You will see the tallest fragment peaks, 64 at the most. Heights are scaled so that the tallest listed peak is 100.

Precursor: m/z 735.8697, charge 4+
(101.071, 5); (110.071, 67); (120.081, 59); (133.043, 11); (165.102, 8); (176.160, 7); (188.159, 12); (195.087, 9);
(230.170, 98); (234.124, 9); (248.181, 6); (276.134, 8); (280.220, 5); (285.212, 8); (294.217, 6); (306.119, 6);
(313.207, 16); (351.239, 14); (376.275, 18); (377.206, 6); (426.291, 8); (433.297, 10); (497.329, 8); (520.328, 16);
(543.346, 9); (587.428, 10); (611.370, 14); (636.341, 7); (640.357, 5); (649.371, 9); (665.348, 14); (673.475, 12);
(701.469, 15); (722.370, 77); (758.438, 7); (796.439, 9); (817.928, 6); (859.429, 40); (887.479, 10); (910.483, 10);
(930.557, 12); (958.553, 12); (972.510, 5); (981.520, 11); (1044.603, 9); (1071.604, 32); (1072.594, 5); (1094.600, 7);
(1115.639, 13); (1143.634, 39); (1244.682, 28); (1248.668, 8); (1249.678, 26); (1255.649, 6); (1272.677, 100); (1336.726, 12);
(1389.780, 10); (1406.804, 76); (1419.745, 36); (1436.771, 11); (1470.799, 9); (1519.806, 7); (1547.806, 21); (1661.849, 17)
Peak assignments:
376.275  y1 +K(+229.16)
665.348  y3 +EC(+57.02)
722.370  y4 +G
859.429  y5 +H
972.510  y6 +I
587.428  b1 +(+229.16)-K(+229.16)
294.217  b1^2+
701.469  b2 +N
351.239  b2^2+
958.553  b4 +PC(+57.02)
1072.594  b5 +N
1143.634  b6 +A
1272.677  b7 +E
1419.745  b8 +F
1547.806  b9 +Q
1661.849  b10 +N
1255.649  b7-NH3
673.475  a2
930.557  a4
1044.603  a5
1115.639  a6
1244.682  a7
1519.806  a9
195.087  int. HG
276.134  int. FQ
101.071  imm. Q
110.071  imm. H
120.081  imm. F
133.043  imm. C(cam)
230.170  tag ion
First choice: (+229.16)-K(+229.16)NPC(+57.02)NAEFQNFC(+57.02)IHGEC(+57.02)K(+229.16) - 99%
Molecular formula: C118[13C]12H201N32[15N]3O36S3
Mass error: +1.6 ppm
Order taken from the database: P3-C4, F11-C12, E16-C17

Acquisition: The biological material was derived from Homo sapiens. The sample: material: secretome (cell culture supernatant). The proteins were cleaved with trypsin. For these measurements the instrument was Q Exactive.